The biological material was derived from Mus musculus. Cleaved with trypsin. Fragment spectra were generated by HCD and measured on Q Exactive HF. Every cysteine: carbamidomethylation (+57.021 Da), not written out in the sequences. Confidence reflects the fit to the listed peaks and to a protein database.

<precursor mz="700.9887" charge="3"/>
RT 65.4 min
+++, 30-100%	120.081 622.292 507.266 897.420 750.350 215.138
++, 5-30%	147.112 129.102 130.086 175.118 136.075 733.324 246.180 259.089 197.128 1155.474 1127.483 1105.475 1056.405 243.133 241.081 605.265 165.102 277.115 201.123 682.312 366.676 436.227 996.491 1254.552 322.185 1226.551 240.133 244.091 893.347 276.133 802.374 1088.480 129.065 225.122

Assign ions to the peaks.
175.118 (y1 +R), 322.185 (y2 +F), 436.227 (y3 +N), 507.266 (y4 +A), 622.292 (y5 +N[Deamidated]), 750.350 (y6 +Q), 897.420 (y7 +F), 996.491 (y8 +V), 1254.552 (y10 +EE), 1105.475 (b9), 605.265 (y5-NH3), 733.324 (y6-NH3), 240.133 (b2-H2O), 682.312 (b6-H2O), 241.081 (EE-H2O internal), 244.091 (NE internal), 259.089 (EE internal), 276.133 (FQ internal), 277.115 (FE internal), 120.081 (Imm-F)

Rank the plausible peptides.
EKNEQAFEEVFQN[Deamidated]ANFR (99%)

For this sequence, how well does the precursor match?
Computed m/z 700.9922, giving -5.0 ppm error.

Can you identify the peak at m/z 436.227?
The peak at m/z 436.227 belongs to y3, i.e. the last 3 residues (NFR), charge 1+.

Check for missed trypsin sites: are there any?
1; cleavage was missed after K2.